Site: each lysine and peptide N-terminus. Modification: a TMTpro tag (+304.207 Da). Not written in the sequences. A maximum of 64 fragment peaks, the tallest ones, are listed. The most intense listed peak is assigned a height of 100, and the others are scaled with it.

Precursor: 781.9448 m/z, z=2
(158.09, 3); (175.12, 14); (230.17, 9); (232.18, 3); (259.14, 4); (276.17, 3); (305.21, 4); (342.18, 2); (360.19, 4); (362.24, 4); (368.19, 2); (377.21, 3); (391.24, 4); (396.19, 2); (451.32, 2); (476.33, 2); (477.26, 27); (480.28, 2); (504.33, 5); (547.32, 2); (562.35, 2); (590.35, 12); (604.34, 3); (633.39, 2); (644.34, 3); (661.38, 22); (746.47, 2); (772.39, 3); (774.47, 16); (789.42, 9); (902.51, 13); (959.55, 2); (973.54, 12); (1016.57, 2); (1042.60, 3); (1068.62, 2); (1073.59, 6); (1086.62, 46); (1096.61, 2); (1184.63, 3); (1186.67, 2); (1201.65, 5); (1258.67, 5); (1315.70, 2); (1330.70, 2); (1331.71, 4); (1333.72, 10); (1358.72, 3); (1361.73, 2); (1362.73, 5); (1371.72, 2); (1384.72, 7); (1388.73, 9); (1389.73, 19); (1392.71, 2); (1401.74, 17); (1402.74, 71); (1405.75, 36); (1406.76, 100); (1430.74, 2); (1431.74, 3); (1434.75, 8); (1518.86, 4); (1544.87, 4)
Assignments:
175.12  y1
276.17  y2
377.21  y3
547.32  y5
604.34  y6
789.42  y8
973.54  y10
1086.62  y11
1201.65  y12
362.24  b1
477.26  b2
590.35  b3
661.38  b4
774.47  b5
959.55  b7
1016.57  b8
1073.59  b9
1186.67  b10
158.09  y1-NH3
259.14  y2-NH3
360.19  y3-NH3
644.34  y7-NH3
772.39  y8-NH3
1068.62  y11-H2O
1184.63  y12-NH3
562.35  a3
633.39  a4
746.47  a5
305.21  tag ion
Matches:
  GDIALQGGGLTTR (firm)
Chemical formula: C60[13C]7H116N18[15N]2O22 | Backbone bonds with an ion: 11 of 12 | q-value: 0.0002 | Organism: Mus musculus

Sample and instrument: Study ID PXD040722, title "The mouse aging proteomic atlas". Taxon: Mus musculus. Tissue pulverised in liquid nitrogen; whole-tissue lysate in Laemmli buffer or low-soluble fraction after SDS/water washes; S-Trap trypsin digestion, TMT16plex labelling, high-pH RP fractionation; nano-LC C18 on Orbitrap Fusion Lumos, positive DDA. The sample: strain: C57BL/6J; genotype: wild type; mixed in run: ages 6, 15, 24 and 30 months. Protein cleavage by trypsin. Tandem mass spectra were obtained on Orbitrap Fusion Lumos.